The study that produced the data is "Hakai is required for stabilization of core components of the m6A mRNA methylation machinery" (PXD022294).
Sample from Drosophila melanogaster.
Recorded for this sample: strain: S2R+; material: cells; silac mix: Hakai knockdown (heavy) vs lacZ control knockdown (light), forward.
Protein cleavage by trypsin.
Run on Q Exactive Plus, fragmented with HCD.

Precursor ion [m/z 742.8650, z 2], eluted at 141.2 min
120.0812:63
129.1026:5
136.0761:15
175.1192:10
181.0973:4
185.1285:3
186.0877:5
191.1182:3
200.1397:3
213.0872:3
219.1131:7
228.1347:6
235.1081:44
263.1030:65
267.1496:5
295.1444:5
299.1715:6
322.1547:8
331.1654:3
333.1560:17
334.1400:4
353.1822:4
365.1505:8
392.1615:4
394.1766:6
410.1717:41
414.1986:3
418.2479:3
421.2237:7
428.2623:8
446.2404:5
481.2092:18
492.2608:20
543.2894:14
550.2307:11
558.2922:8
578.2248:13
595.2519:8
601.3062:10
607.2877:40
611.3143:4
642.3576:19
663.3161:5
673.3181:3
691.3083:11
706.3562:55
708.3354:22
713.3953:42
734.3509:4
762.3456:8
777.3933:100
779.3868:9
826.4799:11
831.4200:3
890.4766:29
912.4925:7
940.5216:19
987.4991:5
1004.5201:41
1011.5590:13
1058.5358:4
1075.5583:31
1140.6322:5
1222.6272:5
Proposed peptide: DFFANLAVDAVM(ox)R
Reliability: very high
Close rivals: none found
Modified residues: oxidation on M12
Calculated mass: 1483.7130 Da
Matched intensity: 87%
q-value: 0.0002
Measured neutral mass: 1483.715 Da
Peak annotations: 120.0812 F immonium, 175.1192 y1, 185.1285 internal LA, 186.0877 internal AN, 191.1182 internal FA-CO, 200.1397 internal NL-CO, 219.1131 internal FA, 228.1347 internal NL, 235.1081 a2, 263.1030 b2, 267.1496 internal FF-CO, 295.1444 internal FF, 299.1715 internal ANL, 322.1547 y2, 333.1560 internal FAN, 392.1615 b3-H2O, 410.1717 b3, 421.2237 y3, 428.2623 y4-CH4SO, 446.2404 internal FANL, 481.2092 b4, 492.2608 y4, 543.2894 y5-CH4SO, 578.2248 b5-NH3, 595.2519 b5, 607.2877 y5, 642.3576 y6-CH4SO, 691.3083 b6-NH3, 706.3562 y6, 708.3354 b6, 713.3953 y7-CH4SO, 734.3509 prec-NH3(2+), 762.3456 b7-NH3, 777.3933 y7, 826.4799 y8-CH4SO, 890.4766 y8, 940.5216 y9-CH4SO, 987.4991 y9-NH3, 1004.5201 y9, 1011.5590 y10-CH4SO, 1058.5358 y10-NH3, 1075.5583 y10, 1222.6272 y11